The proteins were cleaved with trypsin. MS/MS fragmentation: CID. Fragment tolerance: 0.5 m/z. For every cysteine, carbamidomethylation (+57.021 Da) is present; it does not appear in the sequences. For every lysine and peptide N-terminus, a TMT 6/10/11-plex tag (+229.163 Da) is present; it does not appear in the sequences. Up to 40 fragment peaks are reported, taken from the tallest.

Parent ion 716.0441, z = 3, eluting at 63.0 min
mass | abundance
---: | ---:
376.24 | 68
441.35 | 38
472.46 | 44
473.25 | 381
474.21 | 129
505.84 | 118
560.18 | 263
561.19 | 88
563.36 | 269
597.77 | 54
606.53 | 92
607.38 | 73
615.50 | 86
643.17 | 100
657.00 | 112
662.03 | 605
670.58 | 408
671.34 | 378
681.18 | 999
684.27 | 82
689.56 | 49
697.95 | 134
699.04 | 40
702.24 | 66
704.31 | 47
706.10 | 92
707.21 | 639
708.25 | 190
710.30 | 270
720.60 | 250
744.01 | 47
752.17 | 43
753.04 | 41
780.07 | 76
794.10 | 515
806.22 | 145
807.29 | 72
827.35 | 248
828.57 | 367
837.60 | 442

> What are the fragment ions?
376.24 is y1 +K; 473.25 is y2 +P; 560.18 is y3 +S; 707.21 is y4 +F; 806.22 is y5 +V; 752.17 is y11²⁺; 643.17 is b4; 505.84 is b7²⁺ +THE; 563.36 is b8²⁺ +D; 606.53 is b9²⁺ +S; 670.58 is b10²⁺ +Q; 720.60 is b11²⁺ +V; 794.10 is b12²⁺ +F; 837.60 is b13²⁺ +S; 597.77 is b9-H2O²⁺; 474.21 is y2 13C; 561.19 is y3 13C; 708.25 is y4 13C; 807.29 is y5 13C

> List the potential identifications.
GNLETHEDSQVFSPK, probability 99%

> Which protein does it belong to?
Zinc finger CCCH domain-containing protein 13 (Zc3h13, E9Q784), residues 1057 to 1071.

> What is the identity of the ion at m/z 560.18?
It is y3 at m/z 560.18: the last 3 residues (SPK), charge 1+.

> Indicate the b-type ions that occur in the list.
b4, b7, b8, b9, b10, b11, b12 and b13.